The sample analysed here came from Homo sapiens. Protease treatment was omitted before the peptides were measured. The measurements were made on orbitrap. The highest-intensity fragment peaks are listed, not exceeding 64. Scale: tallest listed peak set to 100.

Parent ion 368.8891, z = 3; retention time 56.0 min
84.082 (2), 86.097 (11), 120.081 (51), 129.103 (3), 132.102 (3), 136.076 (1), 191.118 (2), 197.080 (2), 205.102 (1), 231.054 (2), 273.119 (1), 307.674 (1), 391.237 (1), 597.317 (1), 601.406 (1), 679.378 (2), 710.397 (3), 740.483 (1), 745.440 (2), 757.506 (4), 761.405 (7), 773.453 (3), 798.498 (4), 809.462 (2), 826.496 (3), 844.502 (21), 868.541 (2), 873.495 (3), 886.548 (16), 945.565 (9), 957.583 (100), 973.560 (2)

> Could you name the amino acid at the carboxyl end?
Leucine or isoleucine, i.e. L/I.

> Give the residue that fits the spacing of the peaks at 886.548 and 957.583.
Delta = 71.035; match: alanine (A) (residue mass 71.037).

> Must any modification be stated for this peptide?
None.

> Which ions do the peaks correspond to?
132.102  y1
601.406  y5
757.506  y6
886.548  y7
957.583  y8
761.405  b6
973.560  b8
740.483  y6-NH3
868.541  y7-H2O
191.118  a2
945.565  a8
86.097  immonium L/I
120.081  immonium F

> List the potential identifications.
FAERTRLVL
Assignment confidence: very strong, 99%
Lower-ranked matches: none in contention